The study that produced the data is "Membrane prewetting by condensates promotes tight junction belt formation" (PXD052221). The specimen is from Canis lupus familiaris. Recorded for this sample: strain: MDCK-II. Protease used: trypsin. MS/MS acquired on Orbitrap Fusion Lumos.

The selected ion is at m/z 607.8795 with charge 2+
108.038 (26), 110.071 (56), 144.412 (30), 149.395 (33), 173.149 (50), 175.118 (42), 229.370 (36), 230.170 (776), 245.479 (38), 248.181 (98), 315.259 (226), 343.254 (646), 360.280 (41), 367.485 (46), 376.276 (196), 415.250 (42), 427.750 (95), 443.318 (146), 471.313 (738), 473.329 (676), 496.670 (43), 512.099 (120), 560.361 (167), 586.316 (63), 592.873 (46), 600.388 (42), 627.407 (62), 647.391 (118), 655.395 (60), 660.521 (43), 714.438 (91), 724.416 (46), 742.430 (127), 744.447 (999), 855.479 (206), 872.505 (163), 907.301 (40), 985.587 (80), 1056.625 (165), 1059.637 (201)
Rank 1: [TMT6plex]-LQPSSPK[TMT6plex] [99%]
Calculated mass: 1213.7436 Da
Intensity explained: 80%
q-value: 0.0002
Residues the ladder does not order: none
Fragment assignments: 230.170 is intact tag | 315.259 is a1 | 343.254 is b1 | 376.276 is y1 | 427.750 is y6-H2O^2+ | 443.318 is a2 | 471.313 is b2 | 473.329 is y2 | 560.361 is y3 | 627.407 is a4 | 647.391 is y4 | 655.395 is b4 | 714.438 is a5 | 724.416 is b5-H2O | 742.430 is b5 | 744.447 is y5 | 855.479 is y6-NH3 | 872.505 is y6